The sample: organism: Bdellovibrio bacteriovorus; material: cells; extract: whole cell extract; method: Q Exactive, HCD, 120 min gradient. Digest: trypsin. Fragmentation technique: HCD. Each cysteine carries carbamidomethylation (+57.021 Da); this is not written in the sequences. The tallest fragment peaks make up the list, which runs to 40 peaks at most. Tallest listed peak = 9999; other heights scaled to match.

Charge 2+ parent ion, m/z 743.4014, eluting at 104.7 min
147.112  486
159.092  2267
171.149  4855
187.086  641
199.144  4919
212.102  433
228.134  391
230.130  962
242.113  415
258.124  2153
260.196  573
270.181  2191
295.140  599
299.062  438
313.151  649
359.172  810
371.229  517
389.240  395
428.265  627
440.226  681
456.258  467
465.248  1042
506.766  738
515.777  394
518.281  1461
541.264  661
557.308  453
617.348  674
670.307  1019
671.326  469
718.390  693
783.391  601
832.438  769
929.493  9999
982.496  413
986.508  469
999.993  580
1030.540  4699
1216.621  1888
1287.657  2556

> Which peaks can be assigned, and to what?
147.112 (y1 +K) | 260.196 (y2 +L) | 389.240 (y3 +E) | 518.281 (y4 +E) | 617.348 (y5 +V) | 718.390 (y6 +T) | 832.438 (y7 +N) | 929.493 (y8 +P) | 465.248 (y8++) | 1030.540 (y9 +T) | 515.777 (y9++) | 1216.621 (y10 +W) | 1287.657 (y11 +A) | 199.144 (b2 +VV) | 270.181 (b3 +A) | 456.258 (b4 +W) | 557.308 (b5 +T) | 371.229 (y3-H2O) | 506.766 (y9-H2O++) | 171.149 (a2) | 428.265 (a4) | 212.102 (internal PN) | 230.130 (internal AW-CO) | 258.124 (internal AW) | 295.140 (internal TPN-H2O) | 313.151 (internal TPN) | 359.172 (internal AWT) | 541.264 (internal PNTVE) | 670.307 (internal PNTVEE) | 159.092 (Imm-W)

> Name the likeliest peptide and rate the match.
VVAWTPNTVEELK (confidence 99%)

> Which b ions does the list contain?
b2, b3, b4 and b5.